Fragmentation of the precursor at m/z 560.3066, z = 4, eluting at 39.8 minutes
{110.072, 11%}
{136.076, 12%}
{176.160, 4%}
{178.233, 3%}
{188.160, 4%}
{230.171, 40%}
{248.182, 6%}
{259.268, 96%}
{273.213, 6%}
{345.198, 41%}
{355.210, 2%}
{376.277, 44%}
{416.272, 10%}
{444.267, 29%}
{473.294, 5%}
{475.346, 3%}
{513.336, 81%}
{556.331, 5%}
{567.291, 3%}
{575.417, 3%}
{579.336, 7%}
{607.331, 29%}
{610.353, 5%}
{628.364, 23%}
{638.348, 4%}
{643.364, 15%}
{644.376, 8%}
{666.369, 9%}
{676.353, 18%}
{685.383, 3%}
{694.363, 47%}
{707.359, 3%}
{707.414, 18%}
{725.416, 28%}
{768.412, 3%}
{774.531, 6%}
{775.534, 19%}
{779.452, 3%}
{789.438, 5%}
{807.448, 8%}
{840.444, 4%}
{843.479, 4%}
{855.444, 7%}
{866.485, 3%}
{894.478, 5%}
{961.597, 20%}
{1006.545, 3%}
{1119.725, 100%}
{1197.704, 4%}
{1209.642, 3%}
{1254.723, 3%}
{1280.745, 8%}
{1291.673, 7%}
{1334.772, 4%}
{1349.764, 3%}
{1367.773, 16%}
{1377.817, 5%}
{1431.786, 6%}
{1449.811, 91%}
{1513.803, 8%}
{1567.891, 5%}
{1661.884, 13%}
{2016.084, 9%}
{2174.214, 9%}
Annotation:
m/z 110.072: immonium H
m/z 136.076: immonium Y
m/z 230.171: cleaved tag
m/z 345.198: b1
m/z 376.277: y1
m/z 416.272: a2
m/z 444.267: b2
m/z 473.294: internal-K[+229.1629]D
m/z 513.336: y2
m/z 579.336: a3
m/z 607.331: b3
m/z 610.353: y3-H2O
m/z 628.364: y3
m/z 666.369: a4
m/z 676.353: b4-H2O
m/z 694.363: b4
m/z 707.359: internal-SM[+15.9949]K[+229.1629]D
m/z 725.416: y4
m/z 779.452: a5
m/z 789.438: b5-H2O
m/z 807.448: b5
m/z 840.444: y5
m/z 866.485: a6
m/z 894.478: b6
m/z 1197.704: y6
m/z 1280.745: y7-CH4SO
m/z 1334.772: b8-CH4SO
m/z 1367.773: y8-CH4SO
m/z 1449.811: b9-CH4SO
m/z 1513.803: b9
m/z 1567.891: y10-CH4SO
m/z 1661.884: b11-CH4SO
Candidate peptides:
1. [+229.1629]-DVYSISM[+15.9949]K[+229.1629]DPDHK[+229.1629]	0.99
Error: +0.1 ppm
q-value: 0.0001

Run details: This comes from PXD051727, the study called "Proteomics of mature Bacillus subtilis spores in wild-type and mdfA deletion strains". Sample: Bacillus subtilis PY79. The sample: strain: PY79; material: mature spores; extract: high pH reversed-phase peptide fraction; fraction: 4. The protease used was trypsin. Instrument = Orbitrap Fusion.